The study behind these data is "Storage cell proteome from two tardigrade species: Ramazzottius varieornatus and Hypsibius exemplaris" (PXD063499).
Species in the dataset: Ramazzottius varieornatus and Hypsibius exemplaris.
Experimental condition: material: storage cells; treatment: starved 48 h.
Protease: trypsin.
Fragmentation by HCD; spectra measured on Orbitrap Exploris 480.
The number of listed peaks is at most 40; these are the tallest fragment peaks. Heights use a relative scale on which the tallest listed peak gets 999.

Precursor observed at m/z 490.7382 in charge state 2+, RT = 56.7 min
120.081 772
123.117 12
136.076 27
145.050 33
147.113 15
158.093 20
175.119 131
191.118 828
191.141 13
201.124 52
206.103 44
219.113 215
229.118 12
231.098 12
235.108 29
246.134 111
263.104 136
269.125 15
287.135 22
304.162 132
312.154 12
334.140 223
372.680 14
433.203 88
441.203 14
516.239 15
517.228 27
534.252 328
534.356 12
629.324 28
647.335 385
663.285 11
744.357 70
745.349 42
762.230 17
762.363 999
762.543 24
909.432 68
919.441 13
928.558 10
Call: AFDLTEER
Match confidence: 99%
Not ruled out: none
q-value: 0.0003; Taxon: Ramazzottius varieornatus; Measured neutral mass: 979.462 Da
Assigned peaks:
762.363	y6+
191.118	a2+
120.081	immonium F
647.335	y5+
534.252	y4+
334.140	b3+
219.113	b2+
263.104	internal FD
304.162	y2+
175.119	y1+
433.203	y3+
744.357	y6-H2O+
909.432	y7+
201.124	internal DL-CO
235.108	internal FD-CO
629.324	y5-H2O+
517.228	y4-NH3+
287.135	y2-NH3+
158.093	y1-NH3+
516.239	y4-H2O+
372.680	y6-H2O++
229.118	internal DL
231.098	internal TE